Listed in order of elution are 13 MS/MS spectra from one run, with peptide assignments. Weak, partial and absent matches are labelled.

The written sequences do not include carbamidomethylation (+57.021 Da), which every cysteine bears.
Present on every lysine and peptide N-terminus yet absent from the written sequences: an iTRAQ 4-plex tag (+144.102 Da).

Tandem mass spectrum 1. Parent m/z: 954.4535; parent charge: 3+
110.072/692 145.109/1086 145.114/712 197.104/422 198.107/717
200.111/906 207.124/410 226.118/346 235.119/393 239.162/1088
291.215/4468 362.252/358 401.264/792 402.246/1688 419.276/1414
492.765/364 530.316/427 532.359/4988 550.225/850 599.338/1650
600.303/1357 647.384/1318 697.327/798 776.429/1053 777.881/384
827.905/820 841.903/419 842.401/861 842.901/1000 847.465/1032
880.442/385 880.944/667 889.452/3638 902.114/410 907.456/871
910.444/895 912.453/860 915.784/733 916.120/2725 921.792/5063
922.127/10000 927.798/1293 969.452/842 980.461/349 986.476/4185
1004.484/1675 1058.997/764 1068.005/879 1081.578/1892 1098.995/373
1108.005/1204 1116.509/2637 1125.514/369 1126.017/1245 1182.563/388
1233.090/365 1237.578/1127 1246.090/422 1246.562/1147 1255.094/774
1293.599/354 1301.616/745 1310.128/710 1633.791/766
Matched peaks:
mz,ion
291.215,y1
419.276,y2
532.359,y3
647.384,y4
776.429,y5
847.465,y6
492.765,y7²⁺
1081.578,y8
889.452,y14²⁺
530.316,b3
401.264,y2-H2O
402.246,y2-NH3
880.442,y14-H2O²⁺
880.944,y14-NH3²⁺
599.338,b4-H3PO4
986.476,b8-H3PO4
600.303,b10-H3PO4²⁺
841.903,b14-H3PO4²⁺
1058.997,b18-H3PO4²⁺
1098.995,b18-H2O²⁺
1116.509,b19-H3PO4²⁺
921.792,precursor-H3PO4³⁺
207.124,internal-PH-CO
226.118,internal-PQ
235.119,internal-PH
550.225,internal-PHAED
110.072,imm(H)
145.109,whole tag
922.127,precursor-H3PO4³⁺ M+1
Candidates, best first:
  RTQS[Phospho]SGQDGRPQEEPHAEDLQK, probability 0.70
  RTQSS[Phospho]GQDGRPQEEPHAEDLQK, probability 0.25
Localization is not certain.

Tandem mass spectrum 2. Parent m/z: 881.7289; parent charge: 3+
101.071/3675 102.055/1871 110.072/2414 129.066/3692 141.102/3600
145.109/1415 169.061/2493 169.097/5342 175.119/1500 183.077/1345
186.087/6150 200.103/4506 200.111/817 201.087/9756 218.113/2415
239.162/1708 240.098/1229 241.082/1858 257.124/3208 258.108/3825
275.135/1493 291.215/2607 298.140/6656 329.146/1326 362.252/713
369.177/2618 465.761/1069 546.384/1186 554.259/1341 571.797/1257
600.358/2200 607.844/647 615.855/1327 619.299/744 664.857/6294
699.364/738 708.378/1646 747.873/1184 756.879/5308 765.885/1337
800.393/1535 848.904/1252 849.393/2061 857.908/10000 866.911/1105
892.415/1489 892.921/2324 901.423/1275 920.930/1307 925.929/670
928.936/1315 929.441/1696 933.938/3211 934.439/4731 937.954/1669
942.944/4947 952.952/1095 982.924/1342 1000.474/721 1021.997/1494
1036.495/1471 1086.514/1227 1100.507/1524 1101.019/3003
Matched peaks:
mz,ion
218.113,y2
275.135,y3
600.358,b4
664.857,b11²⁺
849.393,b14²⁺
200.103,y2-H2O
201.087,y2-NH3
257.124,y3-H2O
258.108,y3-NH3
329.146,y4-NH3
699.364,b12-H3PO4²⁺
756.879,b13-H3PO4²⁺
800.393,b14-H3PO4²⁺
857.908,b15-H3PO4²⁺
901.423,b16-H3PO4²⁺
1000.474,b18-H3PO4²⁺
1100.507,b20-H3PO4²⁺
298.140,internal-PAE
369.177,internal-PAEA
554.259,internal-PAEAGQ
101.071,imm(Q)
102.055,imm(E)
145.109,whole tag
Candidates, best first:
  RVAEGTVERADS[Phospho]DSDSTPAEAGQA, probability 0.55
  RVAEGTVERADSDS[Phospho]DSTPAEAGQA, probability 0.30
  other, probability 0.15
Localization is not certain.

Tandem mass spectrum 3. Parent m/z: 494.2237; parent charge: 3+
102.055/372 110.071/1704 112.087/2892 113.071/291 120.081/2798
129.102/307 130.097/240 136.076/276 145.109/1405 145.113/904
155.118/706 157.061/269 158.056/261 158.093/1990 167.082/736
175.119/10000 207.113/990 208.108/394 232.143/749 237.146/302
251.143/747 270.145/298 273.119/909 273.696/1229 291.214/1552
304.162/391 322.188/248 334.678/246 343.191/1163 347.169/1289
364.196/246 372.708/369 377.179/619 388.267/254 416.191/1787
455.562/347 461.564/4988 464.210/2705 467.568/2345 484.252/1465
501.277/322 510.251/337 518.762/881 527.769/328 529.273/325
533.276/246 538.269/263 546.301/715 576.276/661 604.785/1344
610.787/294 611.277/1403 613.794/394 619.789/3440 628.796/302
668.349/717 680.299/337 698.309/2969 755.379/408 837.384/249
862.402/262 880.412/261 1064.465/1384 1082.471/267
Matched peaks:
mz,ion
175.119,y1
377.179,y3
464.210,y4
611.277,y5
698.309,y6
484.252,y8²⁺
232.143,b1
347.169,b2
158.093,y1-NH3
273.119,y2-NH3
680.299,y6-H2O
837.384,y7-NH3
518.762,y9-H3PO4²⁺
576.276,y10-H3PO4²⁺
416.191,b3-H3PO4
529.273,b4-H3PO4
343.191,b5-H3PO4²⁺
604.785,b10-H3PO4²⁺
461.564,precursor-H3PO4³⁺
112.087,imm(R-NH3)
120.081,imm(F)
145.109,whole tag
Candidates, best first:
  SDS[Phospho]LRSFSSDR, probability 0.99
Mods: phosphorylation on S3
Share of listed intensity explained: 62%

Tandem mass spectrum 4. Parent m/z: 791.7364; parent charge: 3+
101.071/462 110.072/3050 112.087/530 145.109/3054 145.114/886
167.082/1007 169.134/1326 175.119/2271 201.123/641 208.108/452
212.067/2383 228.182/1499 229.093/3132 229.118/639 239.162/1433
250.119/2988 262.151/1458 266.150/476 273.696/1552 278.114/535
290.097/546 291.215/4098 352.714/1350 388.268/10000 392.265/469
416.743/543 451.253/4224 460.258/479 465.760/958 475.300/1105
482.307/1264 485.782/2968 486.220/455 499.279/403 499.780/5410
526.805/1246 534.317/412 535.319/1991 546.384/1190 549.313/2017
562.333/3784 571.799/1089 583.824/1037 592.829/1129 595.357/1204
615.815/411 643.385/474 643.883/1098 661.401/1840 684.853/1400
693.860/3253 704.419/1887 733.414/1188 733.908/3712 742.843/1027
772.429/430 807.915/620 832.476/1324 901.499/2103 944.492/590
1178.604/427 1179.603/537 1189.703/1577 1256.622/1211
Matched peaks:
mz,ion
291.215,y1
388.268,y2
475.300,y3
562.333,y4
661.401,y5
1178.604,y10
704.419,b4
352.714,b4²⁺
832.476,b5
416.743,b5²⁺
742.843,b11²⁺
643.385,y5-H2O
772.429,y6-H2O
901.499,b6-H3PO4
451.253,b6-H3PO4²⁺
499.780,b7-H3PO4²⁺
549.313,b8-H3PO4²⁺
592.829,b9-H3PO4²⁺
693.860,b11-H3PO4²⁺
807.915,b13-H3PO4²⁺
201.123,internal-VE-CO
229.118,internal-VE
290.097,internal-SSD
486.220,internal-PVSSD
101.071,imm(Q)
145.109,whole tag
1179.603,y10 M+1
Candidates, best first:
  SKAEQS[Phospho]PVSSDVEVSSPK, probability 0.99
Mods: phosphorylation on S6
Share of listed intensity explained: 51%

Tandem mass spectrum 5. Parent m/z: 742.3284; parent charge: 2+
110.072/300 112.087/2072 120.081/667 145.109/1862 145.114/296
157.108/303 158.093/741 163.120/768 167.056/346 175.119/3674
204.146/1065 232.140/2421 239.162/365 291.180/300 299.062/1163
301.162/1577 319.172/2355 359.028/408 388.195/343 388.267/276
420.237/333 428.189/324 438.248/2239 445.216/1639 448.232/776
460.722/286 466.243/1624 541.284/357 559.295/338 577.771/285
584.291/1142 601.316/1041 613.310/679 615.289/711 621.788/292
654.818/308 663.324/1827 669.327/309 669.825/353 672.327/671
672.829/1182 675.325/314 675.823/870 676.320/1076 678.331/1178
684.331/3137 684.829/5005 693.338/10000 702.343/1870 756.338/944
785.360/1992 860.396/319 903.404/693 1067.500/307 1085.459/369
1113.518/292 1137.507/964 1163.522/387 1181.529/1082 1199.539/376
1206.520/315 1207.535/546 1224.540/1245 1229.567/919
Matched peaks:
mz,ion
175.119,y1
232.140,b1
319.172,b2
466.243,b3
613.310,b4
785.360,b6
157.108,y1-H2O
158.093,y1-NH3
388.195,y4-H3PO4
445.216,y5-H3PO4
601.316,y6-H3PO4
460.722,y9-H3PO4²⁺
577.771,y11-H3PO4²⁺
301.162,b2-H2O
448.232,b3-H2O
1067.500,b9-H2O
204.146,a1
291.180,a2
438.248,a3
693.338,precursor-H3PO4²⁺
112.087,imm(R-NH3)
120.081,imm(F)
145.109,whole tag
Candidates, best first:
  SSFFGDRGSGS[Phospho]R, probability 0.50
  SSFFGDRGS[Phospho]GSR, probability 0.45
Localization is not certain.

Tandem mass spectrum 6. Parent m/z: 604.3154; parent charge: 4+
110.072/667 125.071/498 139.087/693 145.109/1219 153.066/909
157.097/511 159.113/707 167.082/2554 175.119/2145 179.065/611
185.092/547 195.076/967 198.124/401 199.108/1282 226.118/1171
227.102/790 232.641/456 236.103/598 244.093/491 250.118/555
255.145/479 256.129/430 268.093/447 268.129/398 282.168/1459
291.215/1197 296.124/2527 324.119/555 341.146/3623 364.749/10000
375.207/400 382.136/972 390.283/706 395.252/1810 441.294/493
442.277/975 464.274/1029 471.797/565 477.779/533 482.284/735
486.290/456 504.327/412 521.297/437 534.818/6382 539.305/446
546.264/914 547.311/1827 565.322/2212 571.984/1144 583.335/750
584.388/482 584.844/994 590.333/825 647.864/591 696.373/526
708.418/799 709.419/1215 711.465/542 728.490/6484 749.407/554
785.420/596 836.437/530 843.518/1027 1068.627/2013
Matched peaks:
mz,ion
175.119,y1
728.490,y5
364.749,y5²⁺
843.518,y6
486.290,y7²⁺
1068.627,y8
534.818,y8²⁺
647.864,y10²⁺
282.168,b1
395.252,b2
482.284,b3
583.335,b4
711.465,y5-NH3
477.779,y7-NH3²⁺
590.333,y9-H2O²⁺
464.274,b3-H2O
232.641,b3-H2O²⁺
565.322,b4-H2O
749.407,b6-H3PO4
375.207,b6-H3PO4²⁺
836.437,b7-H3PO4
157.097,internal-SP-CO
167.082,internal-SP-H2O
185.092,internal-SP
198.124,internal-PQ-CO
199.108,internal-TP
226.118,internal-PQ
227.102,internal-PE
244.093,internal-QD
341.146,internal-PQD
441.294,internal-PAK
110.072,imm(H)
145.109,whole tag
Candidates, best first:
  HLSTPS[Phospho]SVSPEPQDPAKLR, probability 0.45
  HLSTPSSVS[Phospho]PEPQDPAKLR, probability 0.25
  HLST[Phospho]PSSVSPEPQDPAKLR, probability 0.15
  HLSTPSS[Phospho]VSPEPQDPAKLR, probability 0.05
Localization is not certain.

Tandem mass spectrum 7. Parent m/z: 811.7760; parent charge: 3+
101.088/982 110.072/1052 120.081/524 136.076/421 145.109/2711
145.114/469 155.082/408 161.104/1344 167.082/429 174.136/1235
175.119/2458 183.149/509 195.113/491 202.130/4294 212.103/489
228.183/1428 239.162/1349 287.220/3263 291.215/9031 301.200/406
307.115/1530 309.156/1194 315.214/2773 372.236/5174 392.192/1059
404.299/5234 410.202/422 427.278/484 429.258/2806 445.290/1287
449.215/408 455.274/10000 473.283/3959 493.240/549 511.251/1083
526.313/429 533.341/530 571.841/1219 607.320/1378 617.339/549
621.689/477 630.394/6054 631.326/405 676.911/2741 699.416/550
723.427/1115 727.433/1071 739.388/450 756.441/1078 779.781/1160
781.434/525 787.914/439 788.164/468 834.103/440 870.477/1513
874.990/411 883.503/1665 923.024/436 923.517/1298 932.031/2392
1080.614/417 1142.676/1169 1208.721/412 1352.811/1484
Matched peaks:
mz,ion
291.215,y1
404.299,y2
533.341,y3
630.394,y4
202.130,b1
315.214,b2
372.236,b3
473.283,b4
781.434,b7
699.416,y5-H3PO4
756.441,y6-H3PO4
870.477,y7-H3PO4
1142.676,y8-H3PO4
571.841,y8-H3PO4²⁺
1352.811,y10-H3PO4
676.911,y10-H3PO4²⁺
727.433,y11-H3PO4²⁺
883.503,y14-H3PO4²⁺
932.031,y15-H3PO4²⁺
455.274,b4-H2O
174.136,a1
287.220,a2
445.290,a4
195.113,internal-PP
212.103,internal-PN
309.156,internal-PPN
410.202,internal-TPPN
511.251,internal-PPNTT
145.109,whole tag
Candidates, best first:
  GIGTPPNTTPIKNGS[Phospho]PEIK, probability 0.99
Mods: phosphorylation on S15
Share of listed intensity explained: 72%

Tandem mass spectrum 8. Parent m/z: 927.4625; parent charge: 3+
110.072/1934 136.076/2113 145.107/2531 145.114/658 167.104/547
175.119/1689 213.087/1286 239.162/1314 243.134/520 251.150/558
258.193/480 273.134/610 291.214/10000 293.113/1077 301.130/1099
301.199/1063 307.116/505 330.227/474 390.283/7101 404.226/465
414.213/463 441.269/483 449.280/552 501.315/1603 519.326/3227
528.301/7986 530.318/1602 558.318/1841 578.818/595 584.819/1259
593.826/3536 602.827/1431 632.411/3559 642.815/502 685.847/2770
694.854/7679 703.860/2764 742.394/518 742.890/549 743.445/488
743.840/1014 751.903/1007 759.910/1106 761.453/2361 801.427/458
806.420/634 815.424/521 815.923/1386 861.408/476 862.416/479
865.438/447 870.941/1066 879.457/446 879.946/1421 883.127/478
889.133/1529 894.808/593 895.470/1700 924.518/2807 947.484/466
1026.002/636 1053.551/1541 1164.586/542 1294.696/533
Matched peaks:
mz,ion
291.214,y1
390.283,y2
519.326,y3
632.411,y4
761.453,y5
924.518,y6
1053.551,y7
1294.696,y9
642.815,b9²⁺
743.840,b11²⁺
501.315,y3-H2O
743.445,y5-H2O
1164.586,y8-NH3
441.269,b3-H2O
528.301,b4-H3PO4
449.280,b6-H3PO4²⁺
593.826,b9-H3PO4²⁺
694.854,b11-H3PO4²⁺
815.424,b13-H3PO4²⁺
879.946,b14-H3PO4²⁺
1026.002,b16-H3PO4²⁺
894.808,precursor-H3PO4³⁺
243.134,internal-EL
293.113,internal-EY
136.076,imm(Y)
Candidates, best first:
  ARSS[Phospho]PKSSDSDLQEYELEVK, probability 0.70
  ARS[Phospho]SPKSSDSDLQEYELEVK, probability 0.25
Localization is not certain.

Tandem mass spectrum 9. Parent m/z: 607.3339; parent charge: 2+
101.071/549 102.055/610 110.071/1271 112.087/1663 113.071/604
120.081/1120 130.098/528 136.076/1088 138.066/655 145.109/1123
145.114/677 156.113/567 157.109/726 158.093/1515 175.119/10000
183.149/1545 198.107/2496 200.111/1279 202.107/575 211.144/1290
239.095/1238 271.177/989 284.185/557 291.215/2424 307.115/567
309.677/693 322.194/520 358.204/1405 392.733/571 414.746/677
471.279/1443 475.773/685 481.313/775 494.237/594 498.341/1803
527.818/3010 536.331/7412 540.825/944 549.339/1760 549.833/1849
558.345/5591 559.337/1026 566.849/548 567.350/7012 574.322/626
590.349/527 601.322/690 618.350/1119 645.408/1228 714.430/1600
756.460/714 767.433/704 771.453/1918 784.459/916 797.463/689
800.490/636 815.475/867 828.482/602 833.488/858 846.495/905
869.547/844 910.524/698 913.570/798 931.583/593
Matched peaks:
mz,ion
175.119,y1
498.341,y4
645.408,y5
157.109,y1-H2O
158.093,y1-NH3
271.177,y2-NH3
481.313,y4-NH3
714.430,y6-H3PO4
815.475,y7-H3PO4
471.279,b3-H3PO4
618.350,b4-H3PO4
309.677,b4-H3PO4²⁺
358.204,b5-H3PO4²⁺
828.482,b6-H3PO4
414.746,b6-H3PO4²⁺
558.345,precursor-H3PO4²⁺
112.087,imm(R-NH3)
120.081,imm(F)
145.109,whole tag
Candidates, best first:
  RTS[Phospho]FPLIR, probability 0.95
Mods: phosphorylation on S3
Share of listed intensity explained: 38%

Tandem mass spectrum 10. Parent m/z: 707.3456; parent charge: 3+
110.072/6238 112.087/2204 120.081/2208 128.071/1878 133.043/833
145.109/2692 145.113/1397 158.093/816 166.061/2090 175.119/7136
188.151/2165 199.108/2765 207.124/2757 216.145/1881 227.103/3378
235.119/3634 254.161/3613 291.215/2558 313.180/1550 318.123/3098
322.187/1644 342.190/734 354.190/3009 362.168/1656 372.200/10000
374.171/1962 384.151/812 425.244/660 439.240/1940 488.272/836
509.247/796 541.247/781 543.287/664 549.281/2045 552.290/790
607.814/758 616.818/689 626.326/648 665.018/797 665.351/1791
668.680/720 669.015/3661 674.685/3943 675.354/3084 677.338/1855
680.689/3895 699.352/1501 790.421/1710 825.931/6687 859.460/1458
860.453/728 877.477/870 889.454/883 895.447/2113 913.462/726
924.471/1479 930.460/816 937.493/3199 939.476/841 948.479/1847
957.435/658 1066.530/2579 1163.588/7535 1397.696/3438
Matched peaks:
mz,ion
175.119,y1
549.281,y4
677.338,y5
790.421,y6
937.493,y7
1066.530,y8
1163.588,y9
1397.696,y11
699.352,y11²⁺
825.931,y13²⁺
216.145,b1
362.168,b5²⁺
957.435,b7
158.093,y1-NH3
318.123,y2-NH3
372.200,b3-H3PO4
313.180,b5-H3PO4²⁺
859.460,b7-H3PO4
543.287,b9-H3PO4²⁺
616.818,b10-H3PO4²⁺
924.471,b15-H3PO4²⁺
188.151,a1
674.685,precursor-H3PO4³⁺
199.108,internal-PE-CO
207.124,internal-PH-CO
227.103,internal-PE
235.119,internal-PH
254.161,internal-PR
374.171,internal-PEF
488.272,internal-PRPH
110.072,imm(H)
112.087,imm(R-NH3)
120.081,imm(F)
133.043,imm(C(cam))
145.109,whole tag
Candidates, best first:
  ASS[Phospho]PRPHPEFLQTLCR, probability 0.98
Mods: phosphorylation on S3
Share of listed intensity explained: 70%

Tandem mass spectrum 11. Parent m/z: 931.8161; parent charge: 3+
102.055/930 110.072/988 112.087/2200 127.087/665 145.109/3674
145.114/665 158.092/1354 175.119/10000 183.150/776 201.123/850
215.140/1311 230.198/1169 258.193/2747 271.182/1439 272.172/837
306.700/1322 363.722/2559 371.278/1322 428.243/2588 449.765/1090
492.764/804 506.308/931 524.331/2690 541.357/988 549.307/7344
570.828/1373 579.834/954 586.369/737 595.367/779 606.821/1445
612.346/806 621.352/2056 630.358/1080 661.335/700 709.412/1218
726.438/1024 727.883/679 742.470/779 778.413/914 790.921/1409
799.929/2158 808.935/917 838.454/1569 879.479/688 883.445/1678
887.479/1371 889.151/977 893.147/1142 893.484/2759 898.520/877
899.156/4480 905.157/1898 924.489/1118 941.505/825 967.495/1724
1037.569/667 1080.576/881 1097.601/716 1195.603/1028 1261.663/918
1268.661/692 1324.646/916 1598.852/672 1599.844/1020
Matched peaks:
mz,ion
175.119,y1
541.357,y4
271.182,y4²⁺
306.700,y5²⁺
726.438,y6
363.722,y6²⁺
428.243,y7²⁺
492.764,y8²⁺
1097.601,y9
549.307,y9²⁺
606.821,y10²⁺
727.883,y12²⁺
778.413,y13²⁺
258.193,b1
371.278,b2
586.369,b4
742.470,b5
158.092,y1-NH3
524.331,y4-NH3
595.367,y5-NH3
709.412,y6-NH3
838.454,y7-NH3
967.495,y8-NH3
1080.576,y9-NH3
1195.603,y10-NH3
1324.646,y11-NH3
898.520,b7-H3PO4
449.765,b7-H3PO4²⁺
506.308,b8-H3PO4²⁺
570.828,b9-H3PO4²⁺
621.352,b10-H3PO4²⁺
661.335,b10-H2O²⁺
1598.852,b13-H3PO4
799.929,b13-H3PO4²⁺
230.198,a1
899.156,precursor-H3PO4³⁺
201.123,internal-IS
215.140,internal-TL
102.055,imm(E)
112.087,imm(R-NH3)
145.109,whole tag
1599.844,b13-H3PO4 M+1
Candidates, best first:
  LISQRSS[Phospho]LETLEDIEENAPLRR, probability 0.55
  LISQRS[Phospho]SLETLEDIEENAPLRR, probability 0.40
Localization is not certain.

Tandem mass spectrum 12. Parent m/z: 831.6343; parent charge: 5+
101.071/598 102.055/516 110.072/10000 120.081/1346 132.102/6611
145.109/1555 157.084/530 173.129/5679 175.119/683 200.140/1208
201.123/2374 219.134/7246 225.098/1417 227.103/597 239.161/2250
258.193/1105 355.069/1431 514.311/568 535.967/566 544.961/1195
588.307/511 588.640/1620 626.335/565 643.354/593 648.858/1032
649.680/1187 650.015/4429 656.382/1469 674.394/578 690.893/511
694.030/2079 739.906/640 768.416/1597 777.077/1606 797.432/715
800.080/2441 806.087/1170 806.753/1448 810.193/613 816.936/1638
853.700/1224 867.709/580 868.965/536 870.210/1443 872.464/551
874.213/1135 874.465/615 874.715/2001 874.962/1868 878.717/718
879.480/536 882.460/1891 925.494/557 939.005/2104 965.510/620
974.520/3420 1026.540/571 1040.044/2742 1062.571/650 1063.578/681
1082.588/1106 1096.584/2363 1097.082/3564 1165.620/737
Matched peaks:
mz,ion
132.102,y1
219.134,y2
258.193,b1
514.311,b3
643.354,b4
816.936,b11²⁺
544.961,b11³⁺
882.460,b12²⁺
588.640,b12³⁺
939.005,b13²⁺
626.335,b13³⁺
974.520,b14²⁺
650.015,b14³⁺
1040.044,b15²⁺
1096.584,b16²⁺
777.077,b17³⁺
806.087,b18³⁺
201.123,y2-H2O
965.510,b14-H2O²⁺
225.098,internal-HS
227.103,internal-PE
101.071,imm(Q)
102.055,imm(E)
110.072,imm(H)
145.109,whole tag
1097.082,b16²⁺ M+1
Candidates, best first:
  LQQEELNKHSHMIAMIHSLSGGKIS[Phospho]PETVNLSI, probability 0.60
  LQQEELNKHSHMIAMIHSLS[Phospho]GGKISPETVNLSI, probability 0.15
  LQQEELNKHSHMIAMIHS[Phospho]LSGGKISPETVNLSI, probability 0.10
  other, probability 0.15
Localization is not certain.

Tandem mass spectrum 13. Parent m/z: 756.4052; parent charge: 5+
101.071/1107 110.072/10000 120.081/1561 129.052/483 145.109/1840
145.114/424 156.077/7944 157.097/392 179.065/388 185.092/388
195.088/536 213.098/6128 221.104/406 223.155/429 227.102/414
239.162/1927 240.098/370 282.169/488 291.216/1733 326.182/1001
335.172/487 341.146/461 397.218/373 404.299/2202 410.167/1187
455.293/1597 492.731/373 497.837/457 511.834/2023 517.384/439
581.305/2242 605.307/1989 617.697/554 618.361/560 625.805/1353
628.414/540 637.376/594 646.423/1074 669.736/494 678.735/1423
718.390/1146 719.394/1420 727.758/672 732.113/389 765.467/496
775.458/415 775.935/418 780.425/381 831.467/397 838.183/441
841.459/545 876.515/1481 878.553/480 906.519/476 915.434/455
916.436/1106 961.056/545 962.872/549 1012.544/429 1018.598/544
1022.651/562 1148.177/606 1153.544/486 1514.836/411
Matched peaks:
mz,ion
156.077,y1
213.098,y2
326.182,y3
397.218,y4
581.305,y6
282.169,b1
637.376,b4
455.293,b5²⁺
1022.651,b6
511.834,b6²⁺
961.056,b13²⁺
678.735,b14³⁺
727.758,b15³⁺
195.088,y2-H2O
157.097,internal-PS-CO
185.092,internal-PS
227.102,internal-PE
628.414,internal-LLEK
101.071,imm(Q)
110.072,imm(H)
120.081,imm(F)
145.109,whole tag
Candidates, best first:
  HLLEKIPEEEKAALFLLQHTEQS[Phospho]PSALGH, probability 0.80
  HLLEKIPEEEKAALFLLQHT[Phospho]EQSPSALGH, probability 0.10
Localization is not certain.

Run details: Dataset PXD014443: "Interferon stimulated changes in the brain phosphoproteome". This sample is of Mus musculus origin. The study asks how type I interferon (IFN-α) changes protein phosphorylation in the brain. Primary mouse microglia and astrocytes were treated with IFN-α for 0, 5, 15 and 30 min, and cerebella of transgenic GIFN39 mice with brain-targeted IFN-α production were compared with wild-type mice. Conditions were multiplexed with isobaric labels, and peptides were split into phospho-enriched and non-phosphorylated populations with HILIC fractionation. Sample details: material: primary astrocytes; extract: singly phosphorylated peptides; fraction: 2. The proteins underwent trypsin digestion. The instrument used was Q Exactive.